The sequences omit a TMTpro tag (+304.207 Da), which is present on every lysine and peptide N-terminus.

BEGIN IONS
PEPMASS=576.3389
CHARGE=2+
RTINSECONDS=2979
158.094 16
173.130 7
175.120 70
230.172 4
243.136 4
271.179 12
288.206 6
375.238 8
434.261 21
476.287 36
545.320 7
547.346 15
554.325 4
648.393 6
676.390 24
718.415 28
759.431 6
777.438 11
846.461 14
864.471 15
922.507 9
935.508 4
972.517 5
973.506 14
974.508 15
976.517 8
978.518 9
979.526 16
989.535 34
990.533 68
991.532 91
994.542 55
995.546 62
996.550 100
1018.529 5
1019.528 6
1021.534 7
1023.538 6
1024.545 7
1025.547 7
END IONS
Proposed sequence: ELETSLR
Match confidence: almost certain, 99%
Runners-up: n/a
Modifications: only the fixed ones | Elemental formula: C43[13C]7H87N11[15N]2O17 | Calculated monoisotopic mass: 1150.6518 Da | Precursor error: +9.9 ppm | Intensity explained: 34% | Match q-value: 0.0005
Assigned peaks:
  158.094 y1-NH3
  175.120 y1
  271.179 y2-NH3
  288.206 y2
  375.238 y3
  434.261 b1
  476.287 y4
  547.346 b2
  648.393 a3
  676.390 b3
  718.415 y6
  759.431 b4-H2O
  777.438 b4
  846.461 b5-H2O
  864.471 b5

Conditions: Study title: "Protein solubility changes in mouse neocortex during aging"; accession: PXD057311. The sample originates from Mus musculus. The study examines how protein solubility changes in mouse neocortex during aging, profiling the insoluble proteome (insolubilome) as a readout of proteostasis. Neocortex tissue fractions from mice of different ages were labelled with 18-plex TMT, pooled and fractionated, so every run contains all conditions. The sample: run type: fraction series; material: neocortex; fraction: basic pH fraction 42. Protease: trypsin. The fragmentation method was HCD, and the measurements were made on Orbitrap Exploris 480.